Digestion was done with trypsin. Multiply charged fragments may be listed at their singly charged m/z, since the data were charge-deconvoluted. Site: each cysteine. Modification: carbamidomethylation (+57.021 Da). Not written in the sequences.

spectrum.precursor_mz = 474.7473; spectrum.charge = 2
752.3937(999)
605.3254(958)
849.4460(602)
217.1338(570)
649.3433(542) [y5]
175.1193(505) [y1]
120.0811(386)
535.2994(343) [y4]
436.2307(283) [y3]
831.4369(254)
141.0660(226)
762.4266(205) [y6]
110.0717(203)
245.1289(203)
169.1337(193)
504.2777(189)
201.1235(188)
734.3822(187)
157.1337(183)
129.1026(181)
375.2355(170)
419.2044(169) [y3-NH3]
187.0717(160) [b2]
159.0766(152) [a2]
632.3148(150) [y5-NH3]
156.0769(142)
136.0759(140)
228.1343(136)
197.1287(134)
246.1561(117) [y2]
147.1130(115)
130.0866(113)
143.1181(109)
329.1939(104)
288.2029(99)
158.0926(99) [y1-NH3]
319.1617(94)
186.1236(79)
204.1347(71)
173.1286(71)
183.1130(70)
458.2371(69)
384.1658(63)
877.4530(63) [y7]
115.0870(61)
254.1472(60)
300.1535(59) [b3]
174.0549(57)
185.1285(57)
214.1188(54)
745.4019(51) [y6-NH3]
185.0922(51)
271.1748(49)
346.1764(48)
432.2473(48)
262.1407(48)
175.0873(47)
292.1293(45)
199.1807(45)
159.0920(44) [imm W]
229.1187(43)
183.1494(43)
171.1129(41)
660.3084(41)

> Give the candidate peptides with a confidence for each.
1. ADLNVW(+3.99)AR - strong, 90%

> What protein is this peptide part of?
Gamma-tubulin complex component 3 homolog (LOC118262408, A0A9R0EXH7, Spodoptera frugiperda), residues 757 to 764 (shared; other genes: 2).

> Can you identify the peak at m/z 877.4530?
Assignment for m/z 877.4530: y7, i.e. the last 7 residues (DLNVWAR), charge 1+.

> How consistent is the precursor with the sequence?
The mass error is -2.6 ppm, as the calculated m/z is 474.7485.

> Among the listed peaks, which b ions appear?
b2 and b3.